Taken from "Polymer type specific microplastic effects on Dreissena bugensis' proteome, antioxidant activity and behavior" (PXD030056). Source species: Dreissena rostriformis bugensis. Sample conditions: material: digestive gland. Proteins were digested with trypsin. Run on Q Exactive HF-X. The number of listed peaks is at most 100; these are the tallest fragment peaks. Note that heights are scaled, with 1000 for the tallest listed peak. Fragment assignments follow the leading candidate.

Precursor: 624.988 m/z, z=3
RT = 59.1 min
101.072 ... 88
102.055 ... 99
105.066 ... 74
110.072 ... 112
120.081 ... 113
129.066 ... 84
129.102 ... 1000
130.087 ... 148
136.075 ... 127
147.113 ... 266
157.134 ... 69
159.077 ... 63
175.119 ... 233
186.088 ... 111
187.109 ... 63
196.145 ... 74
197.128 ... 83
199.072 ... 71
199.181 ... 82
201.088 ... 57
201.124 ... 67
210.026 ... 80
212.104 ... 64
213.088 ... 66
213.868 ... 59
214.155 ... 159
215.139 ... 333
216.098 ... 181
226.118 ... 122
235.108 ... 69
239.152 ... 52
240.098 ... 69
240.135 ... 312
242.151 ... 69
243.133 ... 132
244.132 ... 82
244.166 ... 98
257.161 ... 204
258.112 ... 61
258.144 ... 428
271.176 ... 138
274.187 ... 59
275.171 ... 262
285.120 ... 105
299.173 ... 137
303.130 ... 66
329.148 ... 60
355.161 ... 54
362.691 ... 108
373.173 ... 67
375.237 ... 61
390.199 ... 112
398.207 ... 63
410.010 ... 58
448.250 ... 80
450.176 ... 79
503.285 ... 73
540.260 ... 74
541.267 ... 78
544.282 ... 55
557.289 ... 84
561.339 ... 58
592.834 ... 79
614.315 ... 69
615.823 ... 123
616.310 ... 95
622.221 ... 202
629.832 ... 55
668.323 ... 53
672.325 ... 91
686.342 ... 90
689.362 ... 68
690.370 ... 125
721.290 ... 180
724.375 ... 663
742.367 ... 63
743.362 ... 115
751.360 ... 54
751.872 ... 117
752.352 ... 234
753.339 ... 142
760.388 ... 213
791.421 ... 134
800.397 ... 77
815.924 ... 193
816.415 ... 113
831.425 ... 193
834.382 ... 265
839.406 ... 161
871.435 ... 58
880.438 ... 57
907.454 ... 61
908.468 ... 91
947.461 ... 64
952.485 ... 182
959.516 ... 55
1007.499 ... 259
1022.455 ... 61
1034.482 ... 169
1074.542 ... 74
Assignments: y1+ +K (147.113) | y2+ +Q (275.171) | y7+ (831.425) | y8+ +K (959.516) | y9+ +D (1074.542) | y11++ +AL (629.832) | y13++ +EN(deam) (751.872) | y14++ +K (815.924) | y14+++ (544.282) | y15++ +E (880.438) | b2+ +IE (243.133) | b6+ (686.342) | y1-H2O+ (129.102) | y1-NH3+ (130.087) | y2-H2O+ (257.161) | y2-NH3+ (258.144) | y13-NH3++ (743.362) | y15-H2O++ (871.435) | b6-H2O+ (668.323) | a2+ (215.139) | internal KEN(deam)-H2O (355.161) | internal KEN(deam) (373.173) | immonium Q (101.072) | immonium E (102.055)
Plausible peptides:
  IEKEN(deam)ALDKGEQLEQK, probability 95%
Modifications: deamidation on N5; Matched intensity: 33%; Backbone bonds with an ion: 10 of 15; Neutral mass: 1871.942 Da